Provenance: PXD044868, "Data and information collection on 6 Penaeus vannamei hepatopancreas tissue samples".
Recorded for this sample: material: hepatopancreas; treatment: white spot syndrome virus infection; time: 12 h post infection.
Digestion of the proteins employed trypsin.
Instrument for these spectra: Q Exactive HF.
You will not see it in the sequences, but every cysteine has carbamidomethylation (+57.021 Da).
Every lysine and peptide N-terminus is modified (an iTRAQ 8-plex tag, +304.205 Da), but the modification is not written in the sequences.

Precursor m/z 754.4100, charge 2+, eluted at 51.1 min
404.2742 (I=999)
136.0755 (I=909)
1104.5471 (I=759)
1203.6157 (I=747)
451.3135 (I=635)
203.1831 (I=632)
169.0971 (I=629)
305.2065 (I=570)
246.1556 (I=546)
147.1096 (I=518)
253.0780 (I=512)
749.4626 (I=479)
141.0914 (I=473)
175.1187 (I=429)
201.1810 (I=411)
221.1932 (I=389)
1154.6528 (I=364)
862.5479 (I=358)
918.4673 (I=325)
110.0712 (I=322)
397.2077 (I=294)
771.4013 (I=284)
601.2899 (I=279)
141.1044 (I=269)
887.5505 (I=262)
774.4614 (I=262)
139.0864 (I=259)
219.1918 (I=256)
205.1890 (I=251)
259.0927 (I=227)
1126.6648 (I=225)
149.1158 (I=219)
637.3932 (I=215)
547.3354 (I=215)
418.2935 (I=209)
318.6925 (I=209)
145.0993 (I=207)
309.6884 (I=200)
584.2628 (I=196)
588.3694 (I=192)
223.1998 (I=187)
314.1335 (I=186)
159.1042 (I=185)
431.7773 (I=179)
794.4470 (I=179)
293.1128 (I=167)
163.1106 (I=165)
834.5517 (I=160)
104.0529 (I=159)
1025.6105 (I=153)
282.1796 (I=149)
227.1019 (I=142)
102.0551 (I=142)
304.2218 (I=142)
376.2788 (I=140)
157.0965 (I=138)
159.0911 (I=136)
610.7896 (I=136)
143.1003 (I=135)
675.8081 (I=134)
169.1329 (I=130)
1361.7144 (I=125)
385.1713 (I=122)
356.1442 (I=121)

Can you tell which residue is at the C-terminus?
The residue is arginine (R).

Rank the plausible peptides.
VWFGLPEEAR
Posterior probability: 99%
Runners-up: none close

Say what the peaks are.
- 102.0551: imm. E
- 159.0911: imm. W
- 175.1187: y1
- 246.1556: y2
- 356.1442: internal PEE
- 397.2077: internal GLPE
- 404.2742: b1
- 584.2628: y5-NH3
- 601.2899: y5
- 771.4013: y7
- 794.4470: b4
- 918.4673: y8
- 1104.5471: y9

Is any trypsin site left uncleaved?
No, none.